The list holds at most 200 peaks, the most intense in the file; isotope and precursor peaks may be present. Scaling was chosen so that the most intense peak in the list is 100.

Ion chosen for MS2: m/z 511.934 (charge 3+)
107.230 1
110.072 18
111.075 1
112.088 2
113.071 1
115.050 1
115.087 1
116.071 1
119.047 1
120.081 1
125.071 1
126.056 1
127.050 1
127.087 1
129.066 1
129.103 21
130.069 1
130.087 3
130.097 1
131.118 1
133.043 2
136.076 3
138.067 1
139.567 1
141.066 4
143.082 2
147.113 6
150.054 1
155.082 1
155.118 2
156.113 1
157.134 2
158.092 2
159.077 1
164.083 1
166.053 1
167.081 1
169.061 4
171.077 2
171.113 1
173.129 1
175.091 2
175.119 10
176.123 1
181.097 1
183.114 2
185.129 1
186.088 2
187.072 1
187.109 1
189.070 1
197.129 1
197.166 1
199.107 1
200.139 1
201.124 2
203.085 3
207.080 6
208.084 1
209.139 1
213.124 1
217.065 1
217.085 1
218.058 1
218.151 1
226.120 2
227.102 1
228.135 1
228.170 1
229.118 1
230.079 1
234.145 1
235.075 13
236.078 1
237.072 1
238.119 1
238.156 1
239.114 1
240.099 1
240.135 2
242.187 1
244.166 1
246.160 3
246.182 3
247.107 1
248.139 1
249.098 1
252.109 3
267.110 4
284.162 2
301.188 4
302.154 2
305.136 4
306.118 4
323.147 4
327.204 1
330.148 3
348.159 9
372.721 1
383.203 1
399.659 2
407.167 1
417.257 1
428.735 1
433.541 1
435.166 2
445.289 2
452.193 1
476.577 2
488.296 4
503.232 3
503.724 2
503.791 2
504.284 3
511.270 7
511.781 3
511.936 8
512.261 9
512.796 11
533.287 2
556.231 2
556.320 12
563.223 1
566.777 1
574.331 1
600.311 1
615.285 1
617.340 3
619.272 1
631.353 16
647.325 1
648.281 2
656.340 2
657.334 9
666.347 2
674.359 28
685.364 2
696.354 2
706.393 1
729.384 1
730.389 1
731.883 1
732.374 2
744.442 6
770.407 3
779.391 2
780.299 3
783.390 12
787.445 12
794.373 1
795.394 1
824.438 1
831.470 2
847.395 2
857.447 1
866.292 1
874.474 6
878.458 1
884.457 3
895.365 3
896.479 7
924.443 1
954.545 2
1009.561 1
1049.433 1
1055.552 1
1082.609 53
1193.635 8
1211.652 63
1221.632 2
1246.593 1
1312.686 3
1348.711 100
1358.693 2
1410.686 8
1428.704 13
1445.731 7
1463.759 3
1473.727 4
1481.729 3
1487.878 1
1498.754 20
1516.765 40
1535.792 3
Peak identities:
175.119	y1
556.320	y5
685.364	y6
954.545	y8
1082.609	y10
1211.652	y11
1348.711	y12
731.883	y13++
186.088	b2
323.147	b3
452.193	b4
566.777	b11++
1246.593	b12
824.438	y7-NH3
1193.635	y11-H2O
666.347	y12-NH3++
1445.731	y13-NH3
169.061	b2-NH3
305.136	b3-H2O
306.118	b3-NH3
435.166	b4-NH3
563.223	b6-NH3
615.285	b12-NH3++
158.092	a2
511.936	parent+++
127.087	internal PG-CO
129.066	internal GA
155.082	internal PG
157.134	internal AI-CO
159.077	internal EG-CO
185.129	internal AI
187.072	internal EG
199.107	internal EP-CO
200.139	internal NL-CO
227.102	internal EP
228.135	internal NL
239.114	internal HE-CO
249.098	internal HE-H2O
252.109	internal NH
267.110	internal HE
383.203	internal REP
110.072	imm. H
112.088	imm. R-NH3
111.075	imm. H iso1
176.123	y1 iso1
Candidate: ANHEGAIREPGNLR (confidence 99%)
Modified residues: none; Molecular formula: C63H104N24O21; Theoretical neutral mass: 1532.7808 Da; Cleavages seen: 10 of 13; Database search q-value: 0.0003; Measured neutral mass: 1532.780 Da; Order not shown by the fragments: G5-A6, I7-R8, P10-G11

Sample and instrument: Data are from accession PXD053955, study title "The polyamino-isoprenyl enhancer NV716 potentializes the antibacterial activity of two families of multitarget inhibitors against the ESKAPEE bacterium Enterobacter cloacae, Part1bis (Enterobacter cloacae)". Source organism: Enterobacter cloacae. Conditions of this sample: strain: ATCC 23355; material: cell lysate; extract: streptavidin enrichment of click-labelled proteins. Digestion protease: trypsin. The instrument was Q Exactive Plus. The peak lists were processed by MaxQuant, which moves fragments of known charge to their 1+ m/z.